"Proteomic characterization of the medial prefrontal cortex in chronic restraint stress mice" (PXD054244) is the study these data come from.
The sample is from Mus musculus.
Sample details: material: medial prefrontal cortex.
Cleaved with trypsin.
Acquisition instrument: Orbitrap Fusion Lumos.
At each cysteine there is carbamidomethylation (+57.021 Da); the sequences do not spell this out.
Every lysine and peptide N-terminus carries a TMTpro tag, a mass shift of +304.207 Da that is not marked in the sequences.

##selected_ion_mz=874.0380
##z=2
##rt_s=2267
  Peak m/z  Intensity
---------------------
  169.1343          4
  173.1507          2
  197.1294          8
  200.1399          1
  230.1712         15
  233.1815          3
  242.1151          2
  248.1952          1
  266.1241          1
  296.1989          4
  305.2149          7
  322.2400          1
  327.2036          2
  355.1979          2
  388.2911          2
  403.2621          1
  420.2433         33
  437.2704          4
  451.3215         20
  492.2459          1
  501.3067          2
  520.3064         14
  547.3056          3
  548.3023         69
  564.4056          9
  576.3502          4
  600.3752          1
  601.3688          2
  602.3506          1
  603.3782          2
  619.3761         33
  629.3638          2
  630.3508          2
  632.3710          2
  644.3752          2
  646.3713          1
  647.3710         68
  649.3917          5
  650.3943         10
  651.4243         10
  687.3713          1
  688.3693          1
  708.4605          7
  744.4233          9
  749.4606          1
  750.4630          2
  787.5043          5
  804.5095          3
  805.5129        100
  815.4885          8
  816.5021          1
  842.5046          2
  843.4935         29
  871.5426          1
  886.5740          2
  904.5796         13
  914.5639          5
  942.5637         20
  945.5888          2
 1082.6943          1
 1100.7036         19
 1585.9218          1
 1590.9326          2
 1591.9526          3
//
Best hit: DQVPVVPGSLK, 99%
Intensity explained: 82%; Bonds covered: 9 of 10; Protein: Microtubule-associated protein 6 (Map6, Q7TSJ2); Organism: Mus musculus; Measured neutral mass: 1746.061 Da; Residues whose order the peaks leave open: G8-S9
Assignments: internal-VP-CO (169.1343); internal-VP (197.1294); internal-PGS (242.1151); internal-VPV (296.1989); whole tag (305.2149); internal-PGSL (355.1979); y5 2+ (403.2621); b1 (420.2433); y1 (451.3215); a2 (520.3064); b2 (548.3023); y2 (564.4056); a3 (619.3761); b3-H2O (629.3638); b3 (647.3710); y4 (708.4605); b4 (744.4233); y5-H2O (787.5043); y5 (805.5129); b5 (843.4935); y6-H2O (886.5740); y6 (904.5796); a6 (914.5639); b6 (942.5637); y8-H2O (1082.6943); y8 (1100.7036)